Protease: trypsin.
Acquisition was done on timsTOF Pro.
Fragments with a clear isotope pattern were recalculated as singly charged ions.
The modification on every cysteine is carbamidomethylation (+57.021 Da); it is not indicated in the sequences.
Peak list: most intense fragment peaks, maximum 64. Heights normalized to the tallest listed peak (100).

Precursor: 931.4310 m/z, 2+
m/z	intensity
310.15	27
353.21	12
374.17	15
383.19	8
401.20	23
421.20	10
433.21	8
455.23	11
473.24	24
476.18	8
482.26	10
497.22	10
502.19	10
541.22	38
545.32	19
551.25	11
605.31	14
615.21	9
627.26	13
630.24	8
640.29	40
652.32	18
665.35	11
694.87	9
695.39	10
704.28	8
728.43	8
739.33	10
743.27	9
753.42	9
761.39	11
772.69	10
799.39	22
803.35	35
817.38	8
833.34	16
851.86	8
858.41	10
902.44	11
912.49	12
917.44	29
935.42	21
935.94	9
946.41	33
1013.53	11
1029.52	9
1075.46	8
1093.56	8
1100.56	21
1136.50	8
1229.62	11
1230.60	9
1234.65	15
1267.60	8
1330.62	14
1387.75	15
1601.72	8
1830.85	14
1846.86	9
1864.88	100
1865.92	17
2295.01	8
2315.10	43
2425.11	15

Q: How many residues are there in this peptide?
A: 17 amino acid residues.

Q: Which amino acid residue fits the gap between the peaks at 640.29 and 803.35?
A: The match is tyrosine (Y): gap 163.06, residue mass 163.06.

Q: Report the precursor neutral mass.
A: The expression (m/z − 1.00728) × 2 evaluates to 1860.847 Da.

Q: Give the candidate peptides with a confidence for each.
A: TGLEMGDELLYVCAPGH
Probability: 99%

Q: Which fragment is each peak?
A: y6 (640.29), y5 (541.22), y7 (803.35), b9 (946.41), y3 (310.15), b4 (401.20), b8 (833.34), internal-LEM (374.17), y12 (1330.62), y9 (1029.52), b4-H2O (383.19), b7 (704.28)

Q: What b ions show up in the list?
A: b4, b7, b8 and b9.

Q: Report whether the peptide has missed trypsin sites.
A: None.